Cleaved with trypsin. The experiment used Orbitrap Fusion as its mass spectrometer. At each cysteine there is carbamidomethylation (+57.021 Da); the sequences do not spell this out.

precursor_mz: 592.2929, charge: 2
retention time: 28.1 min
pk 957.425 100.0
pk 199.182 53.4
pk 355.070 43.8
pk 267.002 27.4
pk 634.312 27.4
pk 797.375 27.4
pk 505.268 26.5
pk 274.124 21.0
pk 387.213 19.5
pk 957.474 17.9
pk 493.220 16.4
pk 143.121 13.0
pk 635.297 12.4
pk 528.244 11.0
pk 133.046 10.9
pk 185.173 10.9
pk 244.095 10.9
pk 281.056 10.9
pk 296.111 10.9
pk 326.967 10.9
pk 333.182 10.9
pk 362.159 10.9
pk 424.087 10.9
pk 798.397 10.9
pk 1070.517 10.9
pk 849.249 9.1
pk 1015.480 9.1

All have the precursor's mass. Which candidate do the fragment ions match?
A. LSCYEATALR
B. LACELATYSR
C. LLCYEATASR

Candidate C. How many b and y ions does each candidate match? 0 for A, 0 for B and 6 for C.

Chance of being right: 99%
Ion assignments: 199.182 = a2 | 333.182 = y3 | 387.213 = b3 | 505.268 = y5 | 634.312 = y6 | 797.375 = y7 | 957.425 = y8